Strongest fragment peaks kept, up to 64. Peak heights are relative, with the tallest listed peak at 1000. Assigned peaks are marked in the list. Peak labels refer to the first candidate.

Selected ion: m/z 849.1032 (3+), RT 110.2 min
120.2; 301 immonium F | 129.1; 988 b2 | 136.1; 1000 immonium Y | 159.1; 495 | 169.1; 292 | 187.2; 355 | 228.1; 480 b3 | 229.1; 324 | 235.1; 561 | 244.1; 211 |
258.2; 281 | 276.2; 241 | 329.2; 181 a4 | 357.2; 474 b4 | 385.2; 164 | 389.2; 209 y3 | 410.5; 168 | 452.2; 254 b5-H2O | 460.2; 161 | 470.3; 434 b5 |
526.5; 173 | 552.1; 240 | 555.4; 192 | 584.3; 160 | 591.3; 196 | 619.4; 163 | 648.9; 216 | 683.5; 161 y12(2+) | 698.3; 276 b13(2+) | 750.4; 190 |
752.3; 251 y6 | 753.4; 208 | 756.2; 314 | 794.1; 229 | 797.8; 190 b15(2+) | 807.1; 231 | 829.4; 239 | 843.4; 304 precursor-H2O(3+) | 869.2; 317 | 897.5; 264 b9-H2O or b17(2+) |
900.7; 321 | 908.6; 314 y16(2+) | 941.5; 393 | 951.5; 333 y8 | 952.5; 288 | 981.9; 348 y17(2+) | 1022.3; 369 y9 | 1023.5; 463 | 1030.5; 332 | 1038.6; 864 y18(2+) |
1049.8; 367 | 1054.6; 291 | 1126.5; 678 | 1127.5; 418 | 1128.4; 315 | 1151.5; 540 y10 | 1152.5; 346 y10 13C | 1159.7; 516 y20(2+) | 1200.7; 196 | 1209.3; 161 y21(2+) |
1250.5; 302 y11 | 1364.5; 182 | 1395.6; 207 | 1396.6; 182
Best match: GAVEIIFKGHQDVEAAQAEYVE[+14.0157]K
Probability correct: 0.35
Competing matches: GAVEIIFKGHQDVEAAQAE[+14.0157]YVEK (prob. 0.25); none of these (prob. 0.40)

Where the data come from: Enzymatic digestion was performed using trypsin. Mass spectrometer Orbitrap Fusion, fragmentation HCD. Fragment tolerance: 0.5 m/z.